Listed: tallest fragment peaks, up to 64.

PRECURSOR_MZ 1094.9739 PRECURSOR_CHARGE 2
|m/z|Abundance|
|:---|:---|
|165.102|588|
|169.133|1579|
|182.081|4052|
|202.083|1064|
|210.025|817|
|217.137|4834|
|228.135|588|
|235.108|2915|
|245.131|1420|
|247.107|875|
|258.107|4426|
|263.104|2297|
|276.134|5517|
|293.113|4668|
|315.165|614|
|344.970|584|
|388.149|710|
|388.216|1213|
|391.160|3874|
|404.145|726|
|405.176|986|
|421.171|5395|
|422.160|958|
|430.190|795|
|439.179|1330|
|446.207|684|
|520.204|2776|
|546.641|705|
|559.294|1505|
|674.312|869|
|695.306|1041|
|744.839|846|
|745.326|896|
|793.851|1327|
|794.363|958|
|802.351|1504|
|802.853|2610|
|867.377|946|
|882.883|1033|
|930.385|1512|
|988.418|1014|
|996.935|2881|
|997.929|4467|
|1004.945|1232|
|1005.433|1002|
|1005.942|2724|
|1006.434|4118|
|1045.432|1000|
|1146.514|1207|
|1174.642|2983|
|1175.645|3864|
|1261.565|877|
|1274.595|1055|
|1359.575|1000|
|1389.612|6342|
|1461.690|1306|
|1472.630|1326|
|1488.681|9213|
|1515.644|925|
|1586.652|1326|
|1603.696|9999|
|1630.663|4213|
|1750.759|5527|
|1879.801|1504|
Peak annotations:
182.081  y1+
439.179  y3+
1515.644  y12+
1630.663  y13+
245.131  b2+
446.207  b4+
559.294  b5+
674.312  b6+
1146.514  b10+
1389.612  b12+
695.306  b12++
1488.681  b13+
744.839  b13++
1603.696  b14+
802.351  b14++
1750.759  b15+
293.113  y2-H2O+
421.171  y3-H2O+
422.160  y3-NH3+
1586.652  b14-NH3+
793.851  b14-NH3++
867.377  b15-NH3++
217.137  a2+
202.083  SN internal
228.135  NL internal
235.108  DF-CO internal
258.107  QE internal
263.104  DF internal
276.134  FQ internal
315.165  SNL internal
391.160  DFQ internal
405.176  FQE internal
430.190  SNLD internal
520.204  DFQE internal
802.853  b14++ M+1
Possible peptides:
- LMSNLDSNRDNEVDFQEY | 99%
Molecular formula: C91H137N25O36S
Bond coverage: 10 of 17
From protein: Protein S100-A4 (S100A4, P26447)
Location: 58-75
Taxon: Homo sapiens
Neutral mass: 2187.933 Da
Peptide ends: one end was not made by the enzyme
Order taken from the database: L1-M2, S3-N4, S7-D10, N11-E12, Q16-E17

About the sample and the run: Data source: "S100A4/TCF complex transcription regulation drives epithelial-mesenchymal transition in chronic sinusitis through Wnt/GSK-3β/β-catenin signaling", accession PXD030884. Taxon: Homo sapiens. Sample details: material: nasal mucosa tissue; clinical group: chronic rhinosinusitis. Proteins were subjected to digestion with trypsin. Recorded with HCD fragmentation (instrument: Q Exactive HF).